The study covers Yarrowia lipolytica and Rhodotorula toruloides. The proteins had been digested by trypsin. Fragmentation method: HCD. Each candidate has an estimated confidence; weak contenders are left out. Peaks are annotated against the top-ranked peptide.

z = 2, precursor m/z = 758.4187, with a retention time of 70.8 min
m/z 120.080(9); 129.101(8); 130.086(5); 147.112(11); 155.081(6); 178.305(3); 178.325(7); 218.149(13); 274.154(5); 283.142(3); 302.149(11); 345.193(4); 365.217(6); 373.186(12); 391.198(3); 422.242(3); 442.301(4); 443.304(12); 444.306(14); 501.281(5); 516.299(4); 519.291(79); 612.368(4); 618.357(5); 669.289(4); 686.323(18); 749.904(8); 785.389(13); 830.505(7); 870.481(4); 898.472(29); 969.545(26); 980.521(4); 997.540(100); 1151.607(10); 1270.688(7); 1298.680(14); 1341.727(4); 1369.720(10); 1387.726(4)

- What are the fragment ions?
  147.112 (y1+ +K), 218.149 (y2+ +A), 365.217 (y3+ +F), 422.242 (y4+ +G), 519.291 (y5+ +P), 618.357 (y6+ +V), 830.505 (y8+ +VL), 686.323 (b5+), 785.389 (b6+ +V), 898.472 (b7+ +L), 997.540 (b8+ +V), 1151.607 (b10+ +PG), 1298.680 (b11+ +F), 1369.720 (b12+ +A), 129.101 (y1-H2O+), 130.086 (y1-NH3+), 669.289 (b5-NH3+), 980.521 (b8-NH3+), 870.481 (a7+), 969.545 (a8+), 1270.688 (a11+), 1341.727 (a12+), 749.904 (parent-NH3++), 155.081 (internal PG), 302.149 (internal PGF), 373.186 (internal PGFA), 120.080 (imm. F)

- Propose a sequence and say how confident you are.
  RVWEDVLVPGFAK (high)

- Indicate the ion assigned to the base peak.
  Ion b8+ is the peak at m/z 997.540: the first 8 residues (RVWEDVLV), charge 1+.